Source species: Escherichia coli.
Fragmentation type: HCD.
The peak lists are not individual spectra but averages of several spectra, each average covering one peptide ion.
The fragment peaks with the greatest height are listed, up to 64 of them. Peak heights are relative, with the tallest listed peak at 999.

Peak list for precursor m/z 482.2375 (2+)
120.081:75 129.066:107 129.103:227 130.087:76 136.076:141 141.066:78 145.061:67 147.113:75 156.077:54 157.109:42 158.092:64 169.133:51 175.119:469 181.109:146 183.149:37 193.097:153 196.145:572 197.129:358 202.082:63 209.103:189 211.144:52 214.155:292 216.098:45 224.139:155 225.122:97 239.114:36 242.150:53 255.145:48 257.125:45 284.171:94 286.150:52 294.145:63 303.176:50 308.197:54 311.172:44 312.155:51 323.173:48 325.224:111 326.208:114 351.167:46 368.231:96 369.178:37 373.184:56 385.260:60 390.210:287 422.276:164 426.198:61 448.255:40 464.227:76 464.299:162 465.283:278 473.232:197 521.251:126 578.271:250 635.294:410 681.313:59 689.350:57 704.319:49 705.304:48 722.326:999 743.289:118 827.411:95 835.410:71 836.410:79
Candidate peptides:
  QLSGGMSQR (confidence 99%)
Modified residues: none; Elemental formula: C37H66N14O14S; Calculated mass: 962.4604 Da; Matched intensity: 49%; Residues the ladder does not order: none
Explained peaks: [(145.06, "SG internal"), (157.11, "y1-H2O"), (158.09, "y1-NH3"), (175.12, "y1"), (202.08, "SGG internal"), (214.16, "a2"), (216.10, "SQ internal"), (224.14, "b2-H2O"), (225.12, "b2-NH3"), (242.15, "b2"), (286.15, "y2-NH3"), (303.18, "y2"), (311.17, "b3-H2O"), (312.16, "b3-NH3"), (369.18, "b4-NH3"), (373.18, "y3-NH3"), (390.21, "y3"), (426.20, "b5-NH3"), (473.23, "precursor-H2O 2+"), (521.25, "y4"), (578.27, "y5"), (635.29, "y6"), (704.32, "y7-H2O"), (705.30, "y7-NH3"), (722.33, "y7"), (835.41, "y8")]